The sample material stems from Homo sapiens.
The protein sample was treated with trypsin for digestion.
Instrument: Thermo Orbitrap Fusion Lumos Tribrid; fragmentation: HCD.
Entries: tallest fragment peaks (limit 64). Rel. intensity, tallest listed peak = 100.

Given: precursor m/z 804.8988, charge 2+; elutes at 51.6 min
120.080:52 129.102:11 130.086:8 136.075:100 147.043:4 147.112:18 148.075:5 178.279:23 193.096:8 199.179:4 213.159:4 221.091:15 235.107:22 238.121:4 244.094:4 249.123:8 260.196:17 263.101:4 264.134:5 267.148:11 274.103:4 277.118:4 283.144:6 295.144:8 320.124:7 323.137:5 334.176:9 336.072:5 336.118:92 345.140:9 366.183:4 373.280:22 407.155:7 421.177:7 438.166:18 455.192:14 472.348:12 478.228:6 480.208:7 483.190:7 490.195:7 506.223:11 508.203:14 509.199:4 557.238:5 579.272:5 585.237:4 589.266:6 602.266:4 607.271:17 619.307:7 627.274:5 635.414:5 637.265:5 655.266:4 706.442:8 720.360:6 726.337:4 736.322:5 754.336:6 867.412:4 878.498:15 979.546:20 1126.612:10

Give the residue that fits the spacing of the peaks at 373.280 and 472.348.
Observed 99.068, residue mass 99.068, matched to valine (V).

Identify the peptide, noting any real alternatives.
{"YGDFFTGDAYVILK": 0.99}

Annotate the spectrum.
F immonium at 120.08 | y(1)-18 at 129.10 | y(1)-17 at 130.09 | Y immonium at 136.08 | y(1) at 147.11 | a(2) at 193.10 | int VI at 213.16 | b(2) at 221.09 | int AY at 235.11 | int GDA at 244.09 | int FT at 249.12 | y(2) at 260.20 | int DF at 263.10 | int FF-28 at 267.15 | int TGD at 274.10 | int FF at 295.14 | int GDF at 320.12 | int AYV at 334.18 | b(3) at 336.12 | int TGDA at 345.14 | y(3) at 373.28 | int GDAY at 407.16 | a(4) at 455.19 | y(4) at 472.35 | b(4) at 483.19 | y(5) at 635.41 | y(6) at 706.44 | y(8) at 878.50 | y(9) at 979.55 | y(10) at 1126.61

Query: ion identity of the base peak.
For m/z 136.075, the assignment is Y immonium: the immonium ion of tyrosine.

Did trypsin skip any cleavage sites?
Missed cleavages: none.

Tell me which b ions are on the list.
b2, b3 and b4.